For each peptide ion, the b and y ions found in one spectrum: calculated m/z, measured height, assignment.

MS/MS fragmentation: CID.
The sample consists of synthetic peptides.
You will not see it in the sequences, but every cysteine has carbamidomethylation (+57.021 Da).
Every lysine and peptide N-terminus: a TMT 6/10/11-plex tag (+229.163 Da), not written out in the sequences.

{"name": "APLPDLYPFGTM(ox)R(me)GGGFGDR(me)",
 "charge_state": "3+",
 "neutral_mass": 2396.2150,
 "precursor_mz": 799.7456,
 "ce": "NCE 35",
 "x": [301.207, 398.260, 425.220, 498.738, 508.251, 511.344, 577.772, 608.397, 622.294, 679.316, 699.833, 723.424, 781.364, 836.508, 837.906, 849.433, 859.961, 888.471, 895.420, 916.982, 943.946, 945.493, 999.571, 1000.488, 1019.027, 1047.538, 1049.015, 1096.624, 1097.516, 1105.051, 1243.692, 1300.714],
 "int": [210, 20, 10, 20, 30, 120, 10, 20, 40, 110, 70, 589, 150, 160, 689, 10, 40, 10, 10, 20, 200, 30, 260, 80, 40, 20, 999, 20, 10, 789, 30, 10],
 "ann": ["b1", "b2", "y8^2", "y9^2", "y4", "b3", "y11^2", "b4", "y6", "y7", "y13^2", "b5", "y14^2", "b6", "y15^2", "y8", "b13^2", "b14^2", "y16^2", "b15^2", "y17^2", "b16^2", "b7", "y18^2", "b17^2", "b18^2", "y19^2", "b8", "y10", "b19^2", "b9", "b10"]}

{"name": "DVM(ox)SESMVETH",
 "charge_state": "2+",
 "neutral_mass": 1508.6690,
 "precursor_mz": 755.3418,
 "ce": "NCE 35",
 "x": [257.124, 345.197, 386.167, 416.679, 444.266, 460.195, 485.235, 583.247, 591.301, 616.276, 678.333, 703.308, 807.376, 832.351, 894.408, 919.383, 1025.448, 1124.516, 1165.486, 1253.559, 1354.607],
 "int": [314, 342, 200, 171, 57, 57, 228, 371, 171, 285, 342, 885, 342, 114, 314, 143, 599, 657, 86, 999, 970],
 "ann": ["y2", "b1", "y3", "y7^2", "b2", "y8^2", "y4", "y10^2", "b3", "y5", "b4", "y6", "b5", "y7", "b6", "y8", "b7", "b8", "y10", "b9", "b10"]}

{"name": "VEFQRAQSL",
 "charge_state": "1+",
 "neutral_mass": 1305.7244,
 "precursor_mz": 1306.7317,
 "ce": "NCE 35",
 "x": [458.281, 574.331, 605.350, 702.389, 733.408, 849.458, 889.509, 960.546, 978.500, 1088.605, 1175.637],
 "int": [210, 60, 190, 70, 350, 999, 420, 250, 90, 230, 310],
 "ann": ["b2", "y5", "b3", "y6", "b4", "y7", "b5", "b6", "y8", "b7", "b8"]}

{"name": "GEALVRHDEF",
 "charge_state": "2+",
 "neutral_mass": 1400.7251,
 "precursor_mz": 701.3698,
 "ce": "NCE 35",
 "x": [287.192, 416.234, 428.266, 458.238, 487.271, 496.796, 547.215, 554.309, 600.355, 618.830, 802.384, 855.525, 915.468, 986.505, 1115.548],
 "int": [10, 70, 90, 10, 70, 50, 70, 999, 160, 290, 30, 70, 40, 80, 10],
 "ann": ["b1", "b2", "b6^2", "y7^2", "b3", "b7^2", "y4", "b8^2", "b4", "b9^2", "y6", "b6", "y7", "y8", "y9"]}

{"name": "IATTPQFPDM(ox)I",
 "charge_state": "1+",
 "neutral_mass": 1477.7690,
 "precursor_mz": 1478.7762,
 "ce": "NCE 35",
 "x": [414.291, 491.217, 515.339, 616.387, 638.285, 841.498, 863.397, 964.444, 988.567, 1065.492, 1085.619, 1136.529, 1200.646, 1347.682],
 "int": [10, 80, 90, 400, 100, 300, 519, 80, 999, 20, 10, 50, 749, 140],
 "ann": ["b2", "y4", "b3", "b4", "y5", "b6", "y7", "y8", "b7", "y9", "b8", "y10", "b9", "b10"]}